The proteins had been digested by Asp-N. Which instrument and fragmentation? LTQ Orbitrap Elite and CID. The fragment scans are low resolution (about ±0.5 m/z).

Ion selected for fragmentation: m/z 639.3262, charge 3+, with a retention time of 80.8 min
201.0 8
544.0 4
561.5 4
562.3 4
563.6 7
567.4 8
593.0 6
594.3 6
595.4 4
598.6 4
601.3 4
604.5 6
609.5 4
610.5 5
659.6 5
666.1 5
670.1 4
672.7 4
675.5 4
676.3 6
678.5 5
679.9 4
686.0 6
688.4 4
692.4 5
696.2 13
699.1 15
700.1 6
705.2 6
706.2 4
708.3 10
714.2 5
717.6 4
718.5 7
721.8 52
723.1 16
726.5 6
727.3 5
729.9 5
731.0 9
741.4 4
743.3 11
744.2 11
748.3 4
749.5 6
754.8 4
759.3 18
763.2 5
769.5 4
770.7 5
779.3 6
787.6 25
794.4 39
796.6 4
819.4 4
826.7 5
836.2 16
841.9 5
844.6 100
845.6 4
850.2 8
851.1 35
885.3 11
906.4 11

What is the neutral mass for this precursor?
Mass (neutral) 1914.957 Da, computed as (m/z − 1.00728) × 3.

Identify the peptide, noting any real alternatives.
DLNENMIGIKKVPGGAME
Match confidence: 99%
Runners-up: -

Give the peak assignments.
201.0 [a2], 666.1 [y13++], 678.5 [b12++], 723.1 [y14++], 787.6 [y15++], 844.6 [y16++], 885.3 [b17++]

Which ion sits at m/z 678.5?
m/z 678.5 = b12++; the first 12 residues (DLNENMIGIKKV), charge 2+.

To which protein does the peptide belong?
Probable T-complex protein 1 subunit eta (cct7, P87153), residues 194 to 211.

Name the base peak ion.
The peak at m/z 844.6 comes from y16++, that is, the last 16 residues (NENMIGIKKVPGGAME), charge 2+.

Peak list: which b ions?
b12 and b17.